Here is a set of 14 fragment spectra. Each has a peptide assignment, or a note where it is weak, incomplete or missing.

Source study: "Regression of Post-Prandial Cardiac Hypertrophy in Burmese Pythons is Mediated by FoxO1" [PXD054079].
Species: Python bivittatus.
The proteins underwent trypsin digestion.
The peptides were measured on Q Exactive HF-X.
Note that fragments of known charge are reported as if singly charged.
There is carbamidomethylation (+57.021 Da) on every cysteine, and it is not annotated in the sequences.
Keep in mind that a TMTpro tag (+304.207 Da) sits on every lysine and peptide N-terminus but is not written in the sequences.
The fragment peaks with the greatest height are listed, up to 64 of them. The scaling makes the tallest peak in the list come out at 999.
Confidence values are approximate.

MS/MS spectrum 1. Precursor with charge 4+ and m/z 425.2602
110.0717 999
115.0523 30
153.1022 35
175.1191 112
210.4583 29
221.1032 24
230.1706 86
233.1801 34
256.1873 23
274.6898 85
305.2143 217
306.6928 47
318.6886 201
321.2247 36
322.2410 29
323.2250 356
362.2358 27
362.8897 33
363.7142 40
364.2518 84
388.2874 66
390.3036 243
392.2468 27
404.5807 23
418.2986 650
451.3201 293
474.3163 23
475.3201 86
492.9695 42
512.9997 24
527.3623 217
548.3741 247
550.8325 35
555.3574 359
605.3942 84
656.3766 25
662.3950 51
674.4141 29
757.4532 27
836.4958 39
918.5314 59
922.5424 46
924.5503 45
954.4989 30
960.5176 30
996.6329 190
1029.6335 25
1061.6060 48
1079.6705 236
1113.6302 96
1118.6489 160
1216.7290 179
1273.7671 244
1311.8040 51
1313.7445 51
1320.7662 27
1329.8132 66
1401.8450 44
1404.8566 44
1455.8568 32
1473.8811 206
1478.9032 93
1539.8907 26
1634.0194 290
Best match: no reliable match

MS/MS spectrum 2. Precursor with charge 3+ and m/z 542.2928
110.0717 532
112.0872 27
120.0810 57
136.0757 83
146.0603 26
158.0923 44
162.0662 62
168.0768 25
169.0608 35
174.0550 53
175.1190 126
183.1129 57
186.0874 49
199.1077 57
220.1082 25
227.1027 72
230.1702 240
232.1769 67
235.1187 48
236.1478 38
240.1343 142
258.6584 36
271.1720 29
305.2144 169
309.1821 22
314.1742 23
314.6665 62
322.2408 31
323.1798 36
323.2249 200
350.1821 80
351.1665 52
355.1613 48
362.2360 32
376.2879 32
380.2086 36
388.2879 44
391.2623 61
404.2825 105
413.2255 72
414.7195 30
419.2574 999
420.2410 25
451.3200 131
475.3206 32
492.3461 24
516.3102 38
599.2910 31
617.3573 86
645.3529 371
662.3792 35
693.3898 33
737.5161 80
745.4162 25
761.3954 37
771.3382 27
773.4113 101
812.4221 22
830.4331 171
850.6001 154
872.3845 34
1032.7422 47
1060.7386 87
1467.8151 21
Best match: unidentified

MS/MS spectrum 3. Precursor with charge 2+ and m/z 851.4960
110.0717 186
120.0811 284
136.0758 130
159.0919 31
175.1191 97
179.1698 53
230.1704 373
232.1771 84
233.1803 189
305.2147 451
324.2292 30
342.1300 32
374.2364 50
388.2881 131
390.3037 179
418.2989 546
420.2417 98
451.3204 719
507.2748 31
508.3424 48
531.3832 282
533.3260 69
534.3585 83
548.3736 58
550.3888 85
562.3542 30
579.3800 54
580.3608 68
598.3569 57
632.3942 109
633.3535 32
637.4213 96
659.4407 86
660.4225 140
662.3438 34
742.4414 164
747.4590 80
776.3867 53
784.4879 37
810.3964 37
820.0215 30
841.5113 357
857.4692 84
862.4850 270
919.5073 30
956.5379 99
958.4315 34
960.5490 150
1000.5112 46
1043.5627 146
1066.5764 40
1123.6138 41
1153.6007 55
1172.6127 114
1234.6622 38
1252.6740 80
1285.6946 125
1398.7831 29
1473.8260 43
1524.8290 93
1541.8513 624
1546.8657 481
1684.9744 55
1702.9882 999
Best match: LLQWDYQK
Reliability: high
Backbone bonds with an ion: 7 of 7; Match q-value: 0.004; Protein match: T-complex protein 11-like protein 2 (TCP11L2, A0A9F5MS47)
Ions assigned: 136.0758: immonium Y, 159.0919: immonium W, 305.2147: intact tag, 390.3037: a1, 418.2989: b1, 451.3204: y1, 531.3832: b2, 562.3542: y2-NH3, 579.3800: y2, 659.4407: b3, 742.4414: y3, 857.4692: y4, 960.5490: b5, 1123.6138: b6, 1153.6007: y6-H2O

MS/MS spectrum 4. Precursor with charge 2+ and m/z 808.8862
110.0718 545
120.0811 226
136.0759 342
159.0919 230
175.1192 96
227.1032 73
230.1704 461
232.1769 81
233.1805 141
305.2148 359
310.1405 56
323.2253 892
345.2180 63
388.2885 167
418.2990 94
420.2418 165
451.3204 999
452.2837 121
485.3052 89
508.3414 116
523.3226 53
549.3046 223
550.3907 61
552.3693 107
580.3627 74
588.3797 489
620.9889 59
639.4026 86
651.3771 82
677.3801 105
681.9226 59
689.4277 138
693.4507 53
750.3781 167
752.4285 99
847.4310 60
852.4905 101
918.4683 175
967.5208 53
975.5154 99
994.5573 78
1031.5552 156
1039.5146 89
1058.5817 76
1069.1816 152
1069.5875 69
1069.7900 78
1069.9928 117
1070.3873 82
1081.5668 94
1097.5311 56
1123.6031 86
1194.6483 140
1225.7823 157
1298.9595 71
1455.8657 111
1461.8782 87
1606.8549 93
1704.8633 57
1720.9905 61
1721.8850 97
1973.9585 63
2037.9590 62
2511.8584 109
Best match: no reliable match

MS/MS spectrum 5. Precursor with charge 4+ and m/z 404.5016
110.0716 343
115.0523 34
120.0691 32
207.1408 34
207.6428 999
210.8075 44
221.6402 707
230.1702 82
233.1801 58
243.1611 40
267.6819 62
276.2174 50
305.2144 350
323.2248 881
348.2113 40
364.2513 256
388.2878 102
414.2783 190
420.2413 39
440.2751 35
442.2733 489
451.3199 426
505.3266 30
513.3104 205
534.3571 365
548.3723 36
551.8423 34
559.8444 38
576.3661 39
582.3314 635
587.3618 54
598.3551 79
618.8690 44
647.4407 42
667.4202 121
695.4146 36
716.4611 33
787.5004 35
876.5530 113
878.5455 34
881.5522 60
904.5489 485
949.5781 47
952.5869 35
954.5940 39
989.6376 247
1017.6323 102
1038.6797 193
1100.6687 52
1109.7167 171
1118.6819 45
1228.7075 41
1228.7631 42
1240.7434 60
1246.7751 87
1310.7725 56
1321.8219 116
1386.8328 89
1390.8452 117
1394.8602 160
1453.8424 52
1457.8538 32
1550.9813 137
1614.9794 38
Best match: unassigned

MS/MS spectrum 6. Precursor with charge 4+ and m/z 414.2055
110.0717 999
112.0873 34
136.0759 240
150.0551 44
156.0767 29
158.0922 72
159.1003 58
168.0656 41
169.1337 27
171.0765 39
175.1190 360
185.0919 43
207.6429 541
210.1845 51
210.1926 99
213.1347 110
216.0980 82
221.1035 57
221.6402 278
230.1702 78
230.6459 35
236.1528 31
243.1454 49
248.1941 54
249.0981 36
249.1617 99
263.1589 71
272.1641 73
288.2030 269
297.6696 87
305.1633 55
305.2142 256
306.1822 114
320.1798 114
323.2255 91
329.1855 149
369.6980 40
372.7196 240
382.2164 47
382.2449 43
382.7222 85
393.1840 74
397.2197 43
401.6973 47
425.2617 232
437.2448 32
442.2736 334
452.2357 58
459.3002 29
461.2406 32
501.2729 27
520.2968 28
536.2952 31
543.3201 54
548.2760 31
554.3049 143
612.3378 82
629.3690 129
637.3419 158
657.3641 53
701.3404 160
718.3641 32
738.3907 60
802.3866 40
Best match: unidentified

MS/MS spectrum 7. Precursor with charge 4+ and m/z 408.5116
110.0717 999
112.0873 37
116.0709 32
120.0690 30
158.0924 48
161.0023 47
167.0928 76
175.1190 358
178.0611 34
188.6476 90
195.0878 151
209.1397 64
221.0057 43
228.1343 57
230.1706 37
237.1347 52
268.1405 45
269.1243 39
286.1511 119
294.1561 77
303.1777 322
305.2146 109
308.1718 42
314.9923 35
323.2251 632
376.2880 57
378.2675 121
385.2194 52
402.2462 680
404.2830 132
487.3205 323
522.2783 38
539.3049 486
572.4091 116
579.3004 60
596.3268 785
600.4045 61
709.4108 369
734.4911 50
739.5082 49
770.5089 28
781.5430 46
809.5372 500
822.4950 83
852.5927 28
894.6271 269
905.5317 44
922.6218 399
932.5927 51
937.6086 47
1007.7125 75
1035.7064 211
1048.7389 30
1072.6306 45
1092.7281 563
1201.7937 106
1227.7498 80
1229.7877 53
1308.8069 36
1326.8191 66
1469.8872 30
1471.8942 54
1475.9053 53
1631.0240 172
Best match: LKELHLNR
Reliability: low
Ions assigned: 110.0717: immonium H, 112.0873: immonium R-NH3, 158.0924: y1-NH3, 175.1190: y1, 305.2146: intact tag, 385.2194: y3-NH3, 402.2462: y3, 522.2783: y4-NH3, 539.3049: y4, 1092.7281: b4, 1201.7937: a5, 1229.7877: b5, 1631.0240: parent

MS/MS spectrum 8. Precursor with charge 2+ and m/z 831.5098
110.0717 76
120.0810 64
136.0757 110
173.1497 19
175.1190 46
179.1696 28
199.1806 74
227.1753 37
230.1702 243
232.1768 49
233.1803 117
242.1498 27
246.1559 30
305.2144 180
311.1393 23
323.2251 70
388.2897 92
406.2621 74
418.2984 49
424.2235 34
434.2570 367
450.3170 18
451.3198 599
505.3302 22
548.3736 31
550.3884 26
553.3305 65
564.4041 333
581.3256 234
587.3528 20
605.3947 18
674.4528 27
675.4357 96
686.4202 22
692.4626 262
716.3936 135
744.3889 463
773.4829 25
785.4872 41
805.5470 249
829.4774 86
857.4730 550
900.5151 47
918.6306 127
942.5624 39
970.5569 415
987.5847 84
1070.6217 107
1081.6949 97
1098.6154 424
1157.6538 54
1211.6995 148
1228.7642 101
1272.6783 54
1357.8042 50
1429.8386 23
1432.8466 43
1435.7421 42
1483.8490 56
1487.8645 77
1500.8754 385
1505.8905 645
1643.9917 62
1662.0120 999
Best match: not identified

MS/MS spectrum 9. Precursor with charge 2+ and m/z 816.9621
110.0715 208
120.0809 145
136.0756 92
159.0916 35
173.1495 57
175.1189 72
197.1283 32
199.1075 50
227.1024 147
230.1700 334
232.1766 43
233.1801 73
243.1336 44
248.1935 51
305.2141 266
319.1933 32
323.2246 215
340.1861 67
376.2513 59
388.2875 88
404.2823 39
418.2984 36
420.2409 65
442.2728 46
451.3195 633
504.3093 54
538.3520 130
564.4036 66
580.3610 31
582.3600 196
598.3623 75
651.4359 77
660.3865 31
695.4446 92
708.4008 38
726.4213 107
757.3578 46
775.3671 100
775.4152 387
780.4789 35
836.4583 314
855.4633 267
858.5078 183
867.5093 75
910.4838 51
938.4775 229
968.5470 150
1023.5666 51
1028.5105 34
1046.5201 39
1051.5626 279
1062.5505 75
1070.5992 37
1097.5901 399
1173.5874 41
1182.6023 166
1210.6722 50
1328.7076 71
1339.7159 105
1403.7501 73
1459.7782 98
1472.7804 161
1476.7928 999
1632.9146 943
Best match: none found

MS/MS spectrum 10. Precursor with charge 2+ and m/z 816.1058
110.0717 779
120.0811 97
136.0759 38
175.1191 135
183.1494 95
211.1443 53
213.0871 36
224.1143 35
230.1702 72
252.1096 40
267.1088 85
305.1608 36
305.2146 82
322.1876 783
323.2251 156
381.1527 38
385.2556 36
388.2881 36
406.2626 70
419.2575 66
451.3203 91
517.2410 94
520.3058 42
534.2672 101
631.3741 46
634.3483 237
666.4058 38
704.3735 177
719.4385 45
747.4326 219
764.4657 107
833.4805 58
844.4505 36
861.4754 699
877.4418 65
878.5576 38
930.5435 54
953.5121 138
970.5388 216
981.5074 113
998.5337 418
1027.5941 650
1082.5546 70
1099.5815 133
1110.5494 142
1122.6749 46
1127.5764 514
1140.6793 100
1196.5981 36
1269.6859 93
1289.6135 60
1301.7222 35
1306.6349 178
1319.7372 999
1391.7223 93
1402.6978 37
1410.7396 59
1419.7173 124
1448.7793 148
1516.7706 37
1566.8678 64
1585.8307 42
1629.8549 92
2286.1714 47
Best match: unknown

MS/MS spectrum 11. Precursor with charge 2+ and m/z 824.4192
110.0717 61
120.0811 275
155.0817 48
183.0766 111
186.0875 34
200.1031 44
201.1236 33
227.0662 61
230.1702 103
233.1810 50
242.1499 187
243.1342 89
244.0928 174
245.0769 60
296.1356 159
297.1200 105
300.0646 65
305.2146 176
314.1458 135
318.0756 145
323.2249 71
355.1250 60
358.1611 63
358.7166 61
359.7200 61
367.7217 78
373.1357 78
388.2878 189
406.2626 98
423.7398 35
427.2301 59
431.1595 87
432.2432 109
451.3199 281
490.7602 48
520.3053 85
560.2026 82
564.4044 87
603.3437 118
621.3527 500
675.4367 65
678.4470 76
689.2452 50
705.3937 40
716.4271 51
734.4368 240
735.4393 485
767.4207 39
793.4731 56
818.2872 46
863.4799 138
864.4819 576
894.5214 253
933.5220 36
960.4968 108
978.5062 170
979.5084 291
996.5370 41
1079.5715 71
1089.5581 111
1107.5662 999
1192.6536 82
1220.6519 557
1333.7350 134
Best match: no peptide assigned

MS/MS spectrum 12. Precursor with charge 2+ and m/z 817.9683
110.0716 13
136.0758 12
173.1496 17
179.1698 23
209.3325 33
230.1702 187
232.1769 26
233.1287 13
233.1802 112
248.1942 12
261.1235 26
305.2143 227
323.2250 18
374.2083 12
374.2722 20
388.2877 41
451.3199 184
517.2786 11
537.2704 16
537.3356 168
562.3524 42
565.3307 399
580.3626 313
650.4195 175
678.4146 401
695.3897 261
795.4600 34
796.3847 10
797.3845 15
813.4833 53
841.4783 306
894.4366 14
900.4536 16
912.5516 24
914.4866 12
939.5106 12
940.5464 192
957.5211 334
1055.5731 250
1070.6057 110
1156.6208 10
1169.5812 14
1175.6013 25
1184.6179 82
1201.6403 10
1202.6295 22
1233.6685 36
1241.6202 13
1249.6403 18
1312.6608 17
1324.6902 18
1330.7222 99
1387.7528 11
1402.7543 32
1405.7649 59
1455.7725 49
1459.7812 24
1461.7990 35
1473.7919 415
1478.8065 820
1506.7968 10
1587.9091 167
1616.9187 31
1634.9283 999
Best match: no peptide assigned

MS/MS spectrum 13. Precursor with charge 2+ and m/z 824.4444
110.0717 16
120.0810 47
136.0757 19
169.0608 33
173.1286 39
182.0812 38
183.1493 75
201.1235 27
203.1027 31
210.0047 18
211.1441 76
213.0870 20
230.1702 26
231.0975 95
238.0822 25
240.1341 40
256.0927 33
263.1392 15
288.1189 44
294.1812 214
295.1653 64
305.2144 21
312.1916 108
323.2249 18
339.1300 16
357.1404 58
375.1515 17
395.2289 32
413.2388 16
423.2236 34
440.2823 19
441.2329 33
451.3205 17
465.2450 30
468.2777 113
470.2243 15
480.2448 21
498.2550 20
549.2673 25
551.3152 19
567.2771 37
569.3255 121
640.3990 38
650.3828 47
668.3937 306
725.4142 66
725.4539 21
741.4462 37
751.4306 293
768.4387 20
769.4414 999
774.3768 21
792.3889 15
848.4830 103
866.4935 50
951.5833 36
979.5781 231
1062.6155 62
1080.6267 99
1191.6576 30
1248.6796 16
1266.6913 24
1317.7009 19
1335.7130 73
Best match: no peptide assigned

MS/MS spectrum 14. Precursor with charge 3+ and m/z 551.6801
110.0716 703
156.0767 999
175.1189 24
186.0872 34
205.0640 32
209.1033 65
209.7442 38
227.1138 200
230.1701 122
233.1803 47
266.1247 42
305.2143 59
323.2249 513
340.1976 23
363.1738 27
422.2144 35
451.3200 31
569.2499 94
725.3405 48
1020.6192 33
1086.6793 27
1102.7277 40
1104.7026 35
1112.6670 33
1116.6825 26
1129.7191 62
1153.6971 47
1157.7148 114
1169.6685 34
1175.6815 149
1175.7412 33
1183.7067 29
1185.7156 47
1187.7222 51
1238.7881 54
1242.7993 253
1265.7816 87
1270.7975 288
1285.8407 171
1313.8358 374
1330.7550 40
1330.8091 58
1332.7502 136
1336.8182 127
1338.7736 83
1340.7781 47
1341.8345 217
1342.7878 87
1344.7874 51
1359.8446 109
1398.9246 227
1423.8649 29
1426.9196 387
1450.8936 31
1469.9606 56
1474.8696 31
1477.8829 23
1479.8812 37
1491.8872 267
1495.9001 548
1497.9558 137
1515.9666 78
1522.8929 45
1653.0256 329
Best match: no peptide assigned